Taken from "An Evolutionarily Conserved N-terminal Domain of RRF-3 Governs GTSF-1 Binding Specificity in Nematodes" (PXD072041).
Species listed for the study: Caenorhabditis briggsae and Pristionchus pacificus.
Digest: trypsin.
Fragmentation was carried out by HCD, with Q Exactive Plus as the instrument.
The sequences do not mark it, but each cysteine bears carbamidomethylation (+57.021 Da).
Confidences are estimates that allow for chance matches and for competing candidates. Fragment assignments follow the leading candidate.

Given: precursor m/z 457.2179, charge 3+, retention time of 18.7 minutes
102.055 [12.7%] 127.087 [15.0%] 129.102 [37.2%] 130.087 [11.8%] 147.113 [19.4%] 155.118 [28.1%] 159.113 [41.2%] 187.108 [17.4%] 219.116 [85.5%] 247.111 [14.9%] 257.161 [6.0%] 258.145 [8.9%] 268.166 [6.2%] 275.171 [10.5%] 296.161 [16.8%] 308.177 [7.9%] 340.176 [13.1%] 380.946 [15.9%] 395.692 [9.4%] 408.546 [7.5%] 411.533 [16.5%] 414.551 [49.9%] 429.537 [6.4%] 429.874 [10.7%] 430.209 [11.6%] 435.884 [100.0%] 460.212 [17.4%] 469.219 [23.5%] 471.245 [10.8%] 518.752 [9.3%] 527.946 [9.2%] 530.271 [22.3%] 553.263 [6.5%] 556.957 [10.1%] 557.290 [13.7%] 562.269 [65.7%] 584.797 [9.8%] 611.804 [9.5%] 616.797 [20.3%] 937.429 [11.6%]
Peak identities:
imm. E: 102.055
y1-H2O: 129.102
y1-NH3: 130.087
y1: 147.113
a2: 219.116
b2: 247.111
y2-H2O: 257.161
y2-NH3: 258.145
y2: 275.171
y5-CH4SO++: 308.177
y5++: 340.176
y6-H2O++: 395.692
parent-CH4SO+++: 435.884
y7-H2O++: 460.212
y7++: 469.219
y8++: 518.752
y9-CH4SO++: 530.271
y9-H2O++: 553.263
y9++: 562.269
y10++: 611.804
y7: 937.429
Proposed peptide: M[+15.9949]VSVEEM[+15.9949]KEQK
Certainty: very high, 99%
Close rivals: none found
Modified residues: oxidation on M1 and oxidation on M7; Elemental formula: C55H96N14O22S2; Theoretical neutral mass: 1368.6265 Da; Mass error: +3.9 ppm; Backbone bonds with an ion: 7 of 10; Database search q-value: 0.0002; Residues the ladder does not order: M7-E9